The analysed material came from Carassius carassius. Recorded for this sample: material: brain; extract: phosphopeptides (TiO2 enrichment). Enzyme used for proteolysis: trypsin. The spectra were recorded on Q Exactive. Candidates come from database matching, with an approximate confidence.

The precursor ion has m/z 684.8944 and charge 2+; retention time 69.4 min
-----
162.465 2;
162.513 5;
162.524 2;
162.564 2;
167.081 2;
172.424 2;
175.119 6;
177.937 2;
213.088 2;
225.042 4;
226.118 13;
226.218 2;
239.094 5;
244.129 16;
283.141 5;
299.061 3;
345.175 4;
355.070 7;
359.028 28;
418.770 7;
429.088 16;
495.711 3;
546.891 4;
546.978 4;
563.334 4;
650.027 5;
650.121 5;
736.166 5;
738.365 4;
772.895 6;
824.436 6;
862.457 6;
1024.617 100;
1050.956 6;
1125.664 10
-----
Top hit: DKTPAQLLIVDR (confidence 0.85)
Calculated monoisotopic mass: 1367.7773 Da | Intensity explained: 51% | Bond coverage: 3 of 11 | Precursor neutral mass: 1367.774 Da
Identified fragments:
-----
162.465 2 "unknown";
162.513 5 "unknown";
162.524 2 "unknown";
162.564 2 "unknown";
167.081 2 "unknown";
172.424 2 "unknown";
175.119 6 "y(1)";
177.937 2 "unknown";
213.088 2 "unknown";
225.042 4 "unknown";
226.118 13 "b(2)-H2O";
226.218 2 "unknown";
239.094 5 "unknown";
244.129 16 "b(2)";
283.141 5 "unknown";
299.061 3 "unknown";
345.175 4 "b(3)";
355.070 7 "unknown";
359.028 28 "unknown";
418.770 7 "unknown";
429.088 16 "unknown";
495.711 3 "unknown";
546.891 4 "unknown";
546.978 4 "unknown";
563.334 4 "y(10)(2+)";
650.027 5 "unknown";
650.121 5 "unknown";
736.166 5 "unknown";
738.365 4 "unknown";
772.895 6 "unknown";
824.436 6 "unknown";
862.457 6 "unknown";
1024.617 100 "y(9)";
1050.956 6 "unknown";
1125.664 10 "y(10)"
-----